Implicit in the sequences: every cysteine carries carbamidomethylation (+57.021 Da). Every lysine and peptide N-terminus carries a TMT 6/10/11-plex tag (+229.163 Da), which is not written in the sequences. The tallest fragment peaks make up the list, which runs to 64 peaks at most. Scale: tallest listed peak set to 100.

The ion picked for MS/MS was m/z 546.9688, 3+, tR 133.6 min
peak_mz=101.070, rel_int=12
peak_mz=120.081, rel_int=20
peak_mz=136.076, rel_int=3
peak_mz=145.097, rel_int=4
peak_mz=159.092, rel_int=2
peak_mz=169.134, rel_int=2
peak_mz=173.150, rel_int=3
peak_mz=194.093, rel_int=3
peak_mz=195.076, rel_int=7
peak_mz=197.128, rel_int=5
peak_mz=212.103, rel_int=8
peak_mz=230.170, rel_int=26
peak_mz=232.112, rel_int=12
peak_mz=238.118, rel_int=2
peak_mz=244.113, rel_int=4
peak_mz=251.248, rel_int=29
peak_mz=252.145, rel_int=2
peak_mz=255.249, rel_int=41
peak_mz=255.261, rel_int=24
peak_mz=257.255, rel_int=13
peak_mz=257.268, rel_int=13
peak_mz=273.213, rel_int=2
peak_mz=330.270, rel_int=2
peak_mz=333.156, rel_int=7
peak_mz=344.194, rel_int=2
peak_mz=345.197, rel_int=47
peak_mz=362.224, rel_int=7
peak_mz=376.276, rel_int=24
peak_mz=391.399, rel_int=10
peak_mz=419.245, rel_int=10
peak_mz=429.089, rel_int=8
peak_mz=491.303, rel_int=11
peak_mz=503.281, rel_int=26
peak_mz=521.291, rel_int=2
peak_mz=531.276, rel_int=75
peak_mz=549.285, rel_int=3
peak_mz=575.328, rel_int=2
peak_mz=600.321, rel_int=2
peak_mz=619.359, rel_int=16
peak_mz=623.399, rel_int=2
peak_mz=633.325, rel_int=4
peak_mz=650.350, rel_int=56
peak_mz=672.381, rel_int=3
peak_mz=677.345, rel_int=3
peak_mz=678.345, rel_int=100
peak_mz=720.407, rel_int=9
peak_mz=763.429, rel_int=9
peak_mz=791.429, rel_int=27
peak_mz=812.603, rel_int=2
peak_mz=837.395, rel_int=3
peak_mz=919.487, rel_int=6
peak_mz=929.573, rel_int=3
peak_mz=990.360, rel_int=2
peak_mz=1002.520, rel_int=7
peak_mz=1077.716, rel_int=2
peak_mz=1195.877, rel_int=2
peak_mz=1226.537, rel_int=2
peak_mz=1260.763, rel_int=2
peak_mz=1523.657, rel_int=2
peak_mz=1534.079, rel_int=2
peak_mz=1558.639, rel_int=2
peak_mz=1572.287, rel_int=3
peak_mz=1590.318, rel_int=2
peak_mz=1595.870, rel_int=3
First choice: DWFLQTAGDK (confidence 99%)
Formula: C70[13C]8H117N15[15N]2O21 | Calculated mass: 1637.8819 Da | Error: +1.6 ppm | Share of listed intensity explained: 63% | Bonds covered: 8 of 9 | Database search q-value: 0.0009 | Source protein: Glucose-6-phosphate isomerase (A0A3Q2G2P3) | Protein's organism: Cyprinodon variegatus | Observed mass: 1637.885 Da
Ion assignments: 678.345 (b3), 531.276 (b2), 650.350 (a3), 345.197 (b1), 791.429 (b4), 503.281 (a2), 230.170 (intact tag), 376.276 (y1), 120.081 (imm. F), 619.359 (y4), 101.070 (imm. Q), 491.303 (y2), 720.407 (y5), 763.429 (a4), 1002.520 (b6-H2O), 919.487 (b5), 159.092 (imm. W)

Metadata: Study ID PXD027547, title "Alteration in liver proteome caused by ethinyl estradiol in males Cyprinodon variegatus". Species of origin: Cyprinodon variegatus. Sample details: run type: fraction series; material: liver; sex: male; TMT mix: 5 ethinyl estradiol 100 ng/L pools and 5 solvent control (DMSO) pools; time: 7 days exposure. The peptides come from proteins digested with trypsin. MS used: LTQ Orbitrap Elite.